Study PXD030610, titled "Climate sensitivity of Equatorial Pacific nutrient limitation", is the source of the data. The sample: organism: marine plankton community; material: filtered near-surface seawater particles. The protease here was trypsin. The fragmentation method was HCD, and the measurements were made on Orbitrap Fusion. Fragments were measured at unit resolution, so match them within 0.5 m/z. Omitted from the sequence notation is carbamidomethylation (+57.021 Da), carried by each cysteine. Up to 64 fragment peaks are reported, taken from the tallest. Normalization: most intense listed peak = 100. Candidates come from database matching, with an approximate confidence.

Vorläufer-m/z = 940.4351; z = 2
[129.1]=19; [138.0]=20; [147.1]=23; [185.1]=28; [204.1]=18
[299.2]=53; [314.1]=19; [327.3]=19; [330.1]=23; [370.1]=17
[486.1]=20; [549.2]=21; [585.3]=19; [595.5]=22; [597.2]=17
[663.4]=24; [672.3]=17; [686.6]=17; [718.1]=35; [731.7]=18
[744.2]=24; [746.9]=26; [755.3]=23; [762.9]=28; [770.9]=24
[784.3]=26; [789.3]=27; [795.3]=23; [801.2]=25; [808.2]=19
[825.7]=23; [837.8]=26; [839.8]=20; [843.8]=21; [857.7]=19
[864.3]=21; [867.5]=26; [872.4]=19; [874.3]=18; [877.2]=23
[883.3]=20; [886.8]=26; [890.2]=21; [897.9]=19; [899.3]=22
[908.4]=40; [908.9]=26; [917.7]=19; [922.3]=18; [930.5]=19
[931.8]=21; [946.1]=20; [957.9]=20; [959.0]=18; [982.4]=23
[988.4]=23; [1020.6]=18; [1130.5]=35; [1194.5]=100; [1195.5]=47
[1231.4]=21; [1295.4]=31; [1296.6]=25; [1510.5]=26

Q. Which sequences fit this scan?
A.
#1 AINAGSATPDYM(ox)AYQYK - confident, 99%

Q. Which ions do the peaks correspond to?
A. 129.1 (y1-H2O); 147.1 (y1); 185.1 (b2); 299.2 (b3); 370.1 (b4); 486.1 (a6); 549.2 (y8^2+); 585.3 (b7); 672.3 (y5); 755.3 (a9); 982.4 (y7); 1194.5 (y9); 1195.5 (y9 isotope); 1295.4 (y10); 1296.6 (y10 isotope); 1510.5 (y13)

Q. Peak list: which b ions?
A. b2, b3, b4 and b7.

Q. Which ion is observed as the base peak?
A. You are looking at y9 at m/z 1194.5, which corresponds to the last 9 residues (PDYMAYQYK), charge 1+.